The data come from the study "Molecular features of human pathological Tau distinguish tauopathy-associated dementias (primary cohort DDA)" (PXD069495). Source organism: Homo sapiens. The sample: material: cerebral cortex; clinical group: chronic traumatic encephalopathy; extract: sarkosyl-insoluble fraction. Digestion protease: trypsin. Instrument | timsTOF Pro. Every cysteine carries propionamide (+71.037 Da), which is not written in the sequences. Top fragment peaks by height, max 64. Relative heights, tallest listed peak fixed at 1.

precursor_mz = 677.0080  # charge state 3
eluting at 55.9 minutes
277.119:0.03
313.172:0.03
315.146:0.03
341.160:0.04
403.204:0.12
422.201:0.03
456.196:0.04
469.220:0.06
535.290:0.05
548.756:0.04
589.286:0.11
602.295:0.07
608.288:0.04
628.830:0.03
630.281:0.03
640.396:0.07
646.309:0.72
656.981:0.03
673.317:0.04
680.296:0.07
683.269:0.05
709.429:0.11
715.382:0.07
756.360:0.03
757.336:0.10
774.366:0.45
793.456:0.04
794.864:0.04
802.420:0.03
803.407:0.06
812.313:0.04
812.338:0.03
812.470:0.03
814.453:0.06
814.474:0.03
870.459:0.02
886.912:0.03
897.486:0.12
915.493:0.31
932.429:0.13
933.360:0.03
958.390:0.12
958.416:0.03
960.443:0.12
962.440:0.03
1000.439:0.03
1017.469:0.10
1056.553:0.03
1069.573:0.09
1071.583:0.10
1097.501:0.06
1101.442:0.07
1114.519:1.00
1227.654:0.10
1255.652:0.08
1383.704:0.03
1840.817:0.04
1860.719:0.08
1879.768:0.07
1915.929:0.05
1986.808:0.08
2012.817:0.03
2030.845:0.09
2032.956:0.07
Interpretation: ISIKPTCTPGWQGWNNR [99%]
Mods: only the fixed ones | Formula: C90H137N27O25S | Error: +1.1 ppm | Intensity explained: 66% | Cleavages seen: 10 of 16 | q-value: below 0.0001 | Source protein: Calsyntenin-1 (CLSTN1, O94985) | Protein positions: 255-271 | Residues whose order the peaks leave open: S2-T6, N15-R17
Fragment annotation:
ion	m/z
y3	403.204
y4	589.286
y5	646.309
y6	774.366
y7	960.443
y8	1017.469
y9	1114.519
y10(2+)	608.288
y16	1915.929
b6	640.396
b7	814.453
b8	915.493
b10	1069.573
b10(2+)	535.290
b11	1255.652
b12	1383.704
y5-NH3(2+)	315.146
y6-NH3	757.336
y8-NH3	1000.439
y9-NH3	1097.501
b8-H2O	897.486
a11	1227.654
int PGW	341.160
int PGWQ	469.220